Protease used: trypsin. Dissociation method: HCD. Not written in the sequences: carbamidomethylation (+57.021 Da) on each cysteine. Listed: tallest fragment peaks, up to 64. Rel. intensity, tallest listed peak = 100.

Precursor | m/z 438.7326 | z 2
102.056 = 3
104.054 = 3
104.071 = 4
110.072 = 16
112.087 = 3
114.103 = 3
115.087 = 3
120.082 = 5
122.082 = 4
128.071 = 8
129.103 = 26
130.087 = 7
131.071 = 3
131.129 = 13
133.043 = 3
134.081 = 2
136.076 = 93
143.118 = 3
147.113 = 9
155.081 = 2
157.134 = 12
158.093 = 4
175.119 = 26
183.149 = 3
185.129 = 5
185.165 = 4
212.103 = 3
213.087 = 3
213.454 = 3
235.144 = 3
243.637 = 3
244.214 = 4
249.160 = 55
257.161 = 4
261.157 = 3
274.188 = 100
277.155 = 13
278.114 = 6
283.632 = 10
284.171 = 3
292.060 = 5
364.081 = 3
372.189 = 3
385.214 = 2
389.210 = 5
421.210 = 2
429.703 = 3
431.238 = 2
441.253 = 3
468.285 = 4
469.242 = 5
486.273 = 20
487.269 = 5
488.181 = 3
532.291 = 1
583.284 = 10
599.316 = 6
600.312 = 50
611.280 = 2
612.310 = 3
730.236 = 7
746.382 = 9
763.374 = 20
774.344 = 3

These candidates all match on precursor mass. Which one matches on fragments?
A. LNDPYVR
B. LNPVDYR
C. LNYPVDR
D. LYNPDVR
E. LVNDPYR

The answer is D.

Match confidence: 0.99
Annotated peaks: y1+ = 175.12, y2+ = 274.19, y3+ = 389.21, y4+ = 486.27, y4++ = 243.64, y5+ = 600.31, y6+ = 763.37, b2+ = 277.16, y1-NH3+ = 158.09, y2-NH3+ = 257.16, y3-NH3+ = 372.19, y4-NH3+ = 469.24, y5-NH3+ = 583.28, a2+ = 249.16, internal-NP = 212.10, internal-PD = 213.09, internal-YN = 278.11, imm. R-NH3 = 112.09, imm. Y = 136.08